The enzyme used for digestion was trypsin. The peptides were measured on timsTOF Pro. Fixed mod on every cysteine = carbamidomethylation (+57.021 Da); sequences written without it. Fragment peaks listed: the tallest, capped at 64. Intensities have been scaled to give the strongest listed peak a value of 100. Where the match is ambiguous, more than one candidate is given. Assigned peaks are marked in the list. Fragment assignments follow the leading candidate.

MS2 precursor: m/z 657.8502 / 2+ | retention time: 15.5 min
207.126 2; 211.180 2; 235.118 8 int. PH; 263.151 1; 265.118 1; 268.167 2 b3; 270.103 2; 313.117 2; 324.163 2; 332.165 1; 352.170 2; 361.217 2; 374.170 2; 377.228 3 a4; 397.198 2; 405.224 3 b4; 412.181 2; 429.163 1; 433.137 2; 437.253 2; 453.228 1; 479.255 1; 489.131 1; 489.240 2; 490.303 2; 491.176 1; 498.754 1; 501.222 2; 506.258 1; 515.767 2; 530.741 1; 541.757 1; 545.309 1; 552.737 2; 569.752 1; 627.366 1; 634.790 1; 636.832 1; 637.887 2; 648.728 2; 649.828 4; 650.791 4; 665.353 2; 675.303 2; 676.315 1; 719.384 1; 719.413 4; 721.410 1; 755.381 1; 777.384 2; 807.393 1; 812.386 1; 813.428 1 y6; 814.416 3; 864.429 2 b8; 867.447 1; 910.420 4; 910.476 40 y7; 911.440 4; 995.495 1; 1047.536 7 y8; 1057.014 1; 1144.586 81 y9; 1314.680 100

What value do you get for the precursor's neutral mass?
The calculation (m/z − 1.00728) × 2 returns 1313.686 Da.

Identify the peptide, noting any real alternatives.
AVPHPFSQLYR
Chance of being right: 99%

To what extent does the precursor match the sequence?
Taking 657.8513 as the calculated m/z, the error equals -1.7 ppm.